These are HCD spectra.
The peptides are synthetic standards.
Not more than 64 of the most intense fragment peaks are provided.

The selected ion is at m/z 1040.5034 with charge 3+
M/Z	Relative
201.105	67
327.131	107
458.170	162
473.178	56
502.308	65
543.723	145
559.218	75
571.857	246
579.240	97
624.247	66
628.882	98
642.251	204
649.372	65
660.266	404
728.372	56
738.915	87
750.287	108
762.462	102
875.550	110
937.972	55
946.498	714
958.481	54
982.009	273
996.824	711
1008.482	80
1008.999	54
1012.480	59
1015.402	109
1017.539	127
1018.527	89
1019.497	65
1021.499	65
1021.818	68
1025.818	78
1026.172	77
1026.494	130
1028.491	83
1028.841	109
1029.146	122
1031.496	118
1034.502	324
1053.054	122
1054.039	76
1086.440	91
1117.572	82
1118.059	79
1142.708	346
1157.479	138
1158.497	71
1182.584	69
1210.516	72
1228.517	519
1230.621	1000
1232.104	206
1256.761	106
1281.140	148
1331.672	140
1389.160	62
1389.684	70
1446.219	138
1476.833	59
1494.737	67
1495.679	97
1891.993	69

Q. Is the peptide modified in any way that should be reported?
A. Affirmative: carbamidomethylation on C16.

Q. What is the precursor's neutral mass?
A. By the relation M = (m/z − 1.00728) × 3, M is 3118.488 Da.

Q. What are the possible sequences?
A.
* MPGGDTTPEEAAAPSC[Carbamidomethyl]AGYNPGLLLFRAQK [very high, 99%]

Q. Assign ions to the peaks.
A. 502.31 (y(4)) | 649.37 (y(5)) | 762.46 (y(6)) | 875.55 (y(7)) | 1142.71 (y(10)) | 571.86 (y(10)++) | 1256.76 (y(11)) | 628.88 (y(11)++) | 1476.83 (y(13)) | 738.92 (y(13)++) | 1891.99 (y(17)) | 946.50 (y(17)++) | 982.01 (y(18)++) | 1017.54 (y(19)++) | 1053.05 (y(20)++) | 1117.57 (y(21)++) | 1230.62 (y(23)++) | 1281.14 (y(24)++) | 1331.67 (y(25)++) | 1446.22 (y(28)++) | 1494.74 (y(29)++) | 996.82 (y(29)+++) | 458.17 (b(5)) | 559.22 (b(6)) | 660.27 (b(7)) | 1015.40 (b(10)) | 1086.44 (b(11)) | 1157.48 (b(12)) | 1228.52 (b(13)) | 937.97 (y(17)-NH3++) | 642.25 (b(7)-H2O) | 1210.52 (b(13)-H2O) | 201.11 (a(2)) | 1034.50 (precursor-H2O+++) | 327.13 (internal PGGD) | 473.18 (internal PSC[Carbamidomethyl]AG)